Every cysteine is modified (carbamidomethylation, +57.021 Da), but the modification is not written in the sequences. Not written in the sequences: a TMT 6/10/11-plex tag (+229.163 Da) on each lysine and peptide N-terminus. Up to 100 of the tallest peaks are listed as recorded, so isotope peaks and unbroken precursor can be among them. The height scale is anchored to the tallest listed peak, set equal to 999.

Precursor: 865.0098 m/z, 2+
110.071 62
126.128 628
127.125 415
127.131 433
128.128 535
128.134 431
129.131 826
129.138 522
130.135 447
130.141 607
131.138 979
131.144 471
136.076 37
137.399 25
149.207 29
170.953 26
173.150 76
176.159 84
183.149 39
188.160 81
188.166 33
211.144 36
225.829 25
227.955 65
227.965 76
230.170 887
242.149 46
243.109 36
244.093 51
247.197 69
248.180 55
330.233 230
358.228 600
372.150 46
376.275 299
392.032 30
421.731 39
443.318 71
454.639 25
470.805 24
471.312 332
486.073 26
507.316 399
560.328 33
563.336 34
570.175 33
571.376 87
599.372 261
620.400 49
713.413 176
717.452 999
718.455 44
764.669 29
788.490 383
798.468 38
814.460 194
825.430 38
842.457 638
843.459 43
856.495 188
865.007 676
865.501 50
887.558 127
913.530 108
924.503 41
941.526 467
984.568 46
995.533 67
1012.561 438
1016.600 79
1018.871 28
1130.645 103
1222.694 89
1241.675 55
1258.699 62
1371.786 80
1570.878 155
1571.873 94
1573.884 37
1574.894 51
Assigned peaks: 126.128 -> reporter ion; 127.125 -> reporter ion; 127.131 -> reporter ion; 128.128 -> reporter ion; 128.134 -> reporter ion; 129.131 -> reporter ion; 129.138 -> reporter ion; 130.135 -> reporter ion; 130.141 -> reporter ion; 131.138 -> reporter ion; 131.144 -> reporter ion; 183.149 -> int(PI-CO); 211.144 -> int(PI); 230.170 -> cleaved tag; 242.149 -> int(LQ); 243.109 -> int(QN); 244.093 -> int(NE); 330.233 -> a1; 358.228 -> b1; 372.150 -> int(QNE); 376.275 -> y1; 443.318 -> a2; 471.312 -> b2; 507.316 -> y2; 571.376 -> a3; 599.372 -> b3; 620.400 -> y3; 713.413 -> b4; 717.452 -> y4; 718.455 -> y4 iso1; 788.490 -> y5; 814.460 -> a5; 825.430 -> b5-NH3; 842.457 -> b5; 843.459 -> b5 iso1; 856.495 -> precursor-NH3^2; 865.007 -> precursor^2; 887.558 -> y6; 913.530 -> a6; 924.503 -> b6-NH3; 941.526 -> b6; 984.568 -> a7; 995.533 -> b7-NH3; 1012.561 -> b7; 1016.600 -> y7; 1130.645 -> y8; 1222.694 -> b9; 1241.675 -> y9-NH3; 1258.699 -> y9; 1371.786 -> y10
Ranking:
1. QLQNEVAPIMK (prob. 99%)
Modified residues: only the fixed ones
Monoisotopic mass: 1728.0010 Da
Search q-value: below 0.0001
Source protein: Eukaryotic translation initiation factor 3 subunit E (eIF3e, O77410)
Residues: 84-94
Taxon: Drosophila melanogaster
Measured neutral mass: 1728.005 Da

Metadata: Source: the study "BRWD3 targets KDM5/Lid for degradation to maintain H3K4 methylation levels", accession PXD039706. The analysed material came from Drosophila melanogaster. Experimental condition: material: embryos; time: 18-24 h after egg laying; extract: anti-HA immunoprecipitation; mixed conditions: BRWD3-HA IP and Oregon-R control IP, 3 replicates each. Peptides were produced with trypsin as the protease. Instrument: Orbitrap Fusion, HCD.